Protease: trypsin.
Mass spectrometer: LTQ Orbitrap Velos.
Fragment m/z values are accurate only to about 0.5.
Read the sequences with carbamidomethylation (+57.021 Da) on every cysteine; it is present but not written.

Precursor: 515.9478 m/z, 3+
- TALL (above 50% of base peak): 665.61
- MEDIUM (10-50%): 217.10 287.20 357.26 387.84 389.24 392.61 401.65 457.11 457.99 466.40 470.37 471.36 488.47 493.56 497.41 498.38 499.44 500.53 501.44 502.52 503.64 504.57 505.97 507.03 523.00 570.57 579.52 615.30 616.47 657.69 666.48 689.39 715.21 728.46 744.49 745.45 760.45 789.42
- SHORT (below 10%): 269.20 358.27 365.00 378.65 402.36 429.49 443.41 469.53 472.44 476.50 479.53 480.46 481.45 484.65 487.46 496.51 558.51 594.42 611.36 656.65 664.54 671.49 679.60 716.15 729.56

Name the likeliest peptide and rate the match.
SETKNELEILLEK (0.99)

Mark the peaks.
389.24 -> y(3), 502.52 -> y(4), 744.49 -> y(6), 429.49 -> y(7)²⁺, 665.61 -> y(11)²⁺, 217.10 -> b(2), 689.39 -> b(6), 401.65 -> b(7)²⁺, 466.40 -> b(8)²⁺, 523.00 -> b(9)²⁺, 579.52 -> b(10)²⁺, 615.30 -> y(5) or y(10)²⁺, 745.45 -> y(6) M+1